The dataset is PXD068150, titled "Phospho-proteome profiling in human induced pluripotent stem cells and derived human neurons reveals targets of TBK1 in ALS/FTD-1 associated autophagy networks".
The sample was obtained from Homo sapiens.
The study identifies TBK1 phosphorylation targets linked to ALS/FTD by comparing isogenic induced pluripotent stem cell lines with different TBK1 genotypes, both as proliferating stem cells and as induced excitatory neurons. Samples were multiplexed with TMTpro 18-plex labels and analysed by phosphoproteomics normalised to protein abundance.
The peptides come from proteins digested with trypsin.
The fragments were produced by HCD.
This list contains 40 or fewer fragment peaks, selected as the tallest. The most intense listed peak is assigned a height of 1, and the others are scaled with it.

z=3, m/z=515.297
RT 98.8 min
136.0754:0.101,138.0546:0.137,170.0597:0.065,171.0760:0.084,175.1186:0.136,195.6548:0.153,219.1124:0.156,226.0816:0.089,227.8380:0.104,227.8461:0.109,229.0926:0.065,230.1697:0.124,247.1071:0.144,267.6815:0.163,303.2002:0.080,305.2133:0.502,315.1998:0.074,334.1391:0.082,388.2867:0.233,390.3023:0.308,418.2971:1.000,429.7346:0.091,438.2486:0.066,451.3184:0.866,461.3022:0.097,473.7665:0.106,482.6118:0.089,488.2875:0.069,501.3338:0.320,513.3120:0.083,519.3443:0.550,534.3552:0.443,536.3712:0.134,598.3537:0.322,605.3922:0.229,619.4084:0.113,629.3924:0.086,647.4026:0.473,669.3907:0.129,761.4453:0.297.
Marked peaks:
451.3184 → y1 +K(+304.21)
598.3537 → y2 +M(+15.99)
669.3907 → y3 +A
418.2971 → b1 +(+304.21)-I
519.3443 → b2 +T
647.4026 → b3 +Q
761.4453 → b4 +N
534.3552 → y2-CH4SO
605.3922 → y3-CH4SO
501.3338 → b2-H2O
629.3924 → b3-H2O
390.3023 → a1
619.4084 → a3
229.0926 → int NN
305.2133 → cleaved tag
Candidate: (+304.21)-ITQNNAM(+15.99)K(+304.21)
Est. probability: 0.99
Elemental formula: C53[13C]14H116N14[15N]4O20S
Intensity explained: 67%
Bonds covered: 7 of 7
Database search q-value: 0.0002
From protein: U1 small nuclear ribonucleoprotein A (SNRPA, P09012)
Organism: Homo sapiens
Precursor neutral mass: 1542.869 Da
Order not fixed by the main ion series: none